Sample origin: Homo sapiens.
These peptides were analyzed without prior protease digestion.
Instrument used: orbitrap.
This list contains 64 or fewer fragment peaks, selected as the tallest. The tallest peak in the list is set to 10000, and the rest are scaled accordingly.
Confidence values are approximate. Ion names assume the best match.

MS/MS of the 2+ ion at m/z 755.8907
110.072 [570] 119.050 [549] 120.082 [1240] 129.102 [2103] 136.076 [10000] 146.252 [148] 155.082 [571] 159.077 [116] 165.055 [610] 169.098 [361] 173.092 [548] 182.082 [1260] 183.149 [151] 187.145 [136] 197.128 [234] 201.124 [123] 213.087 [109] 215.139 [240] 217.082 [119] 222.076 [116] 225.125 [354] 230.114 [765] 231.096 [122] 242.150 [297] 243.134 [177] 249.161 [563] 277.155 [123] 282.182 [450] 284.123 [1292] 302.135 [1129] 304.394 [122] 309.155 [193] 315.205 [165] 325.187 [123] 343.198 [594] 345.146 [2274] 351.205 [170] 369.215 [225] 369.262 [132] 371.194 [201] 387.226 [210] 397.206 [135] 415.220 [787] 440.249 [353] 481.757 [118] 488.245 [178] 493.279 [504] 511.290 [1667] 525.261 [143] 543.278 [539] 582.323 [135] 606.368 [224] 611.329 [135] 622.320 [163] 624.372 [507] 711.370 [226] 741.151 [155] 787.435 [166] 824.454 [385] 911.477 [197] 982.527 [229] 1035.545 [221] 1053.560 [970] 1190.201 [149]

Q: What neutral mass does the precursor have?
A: The m/z less the proton mass (1.00728), all multiplied by 2, is 1509.767 Da.

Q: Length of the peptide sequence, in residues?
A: Residue count: 14.

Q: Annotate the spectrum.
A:
m/z 182.082: y1 +Y
m/z 345.146: y2 +Y
m/z 173.092: b2 +AT
m/z 302.135: b3 +E
m/z 415.220: b4 +L
m/z 543.278: b5 +Q
m/z 711.370: b7 +PA
m/z 824.454: b8 +L
m/z 911.477: b9 +S
m/z 982.527: b10 +A
m/z 1053.560: b11 +A
m/z 155.082: b2-H2O
m/z 284.123: b3-H2O
m/z 397.206: b4-H2O
m/z 622.320: b6-H2O
m/z 1035.545: b11-H2O
m/z 387.226: a4
m/z 159.077: int. SA
m/z 169.098: int. PA
m/z 201.124: int. LS
m/z 213.087: int. TE-H2O
m/z 215.139: int. EL-CO
m/z 225.125: int. EL-H2O
m/z 230.114: int. SAA
m/z 231.096: int. TE
m/z 242.150: int. LQ
m/z 243.134: int. EL
m/z 249.161: int. LY-CO
m/z 277.155: int. LY
m/z 282.182: int. PAL
m/z 343.198: int. ALSA
m/z 369.215: int. PALS
m/z 371.194: int. ELQ
m/z 440.249: int. PALSA
m/z 511.290: int. PALSAA
m/z 136.076: immonium Y

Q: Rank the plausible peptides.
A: ATELQPALSAALYY
Confidence: 90%

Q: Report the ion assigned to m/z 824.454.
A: Ion: b8. m/z: 824.454. Corresponds to the first 8 residues (ATELQPAL), charge 1+.

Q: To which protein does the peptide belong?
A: Methionine--tRNA ligase, cytoplasmic (MARS1, P56192), residues 89 to 102.

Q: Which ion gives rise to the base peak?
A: Peak at m/z 136.076, assigned immonium Y: the immonium ion of tyrosine.

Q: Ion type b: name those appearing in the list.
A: b2, b3, b4, b5, b7, b8, b9, b10 and b11.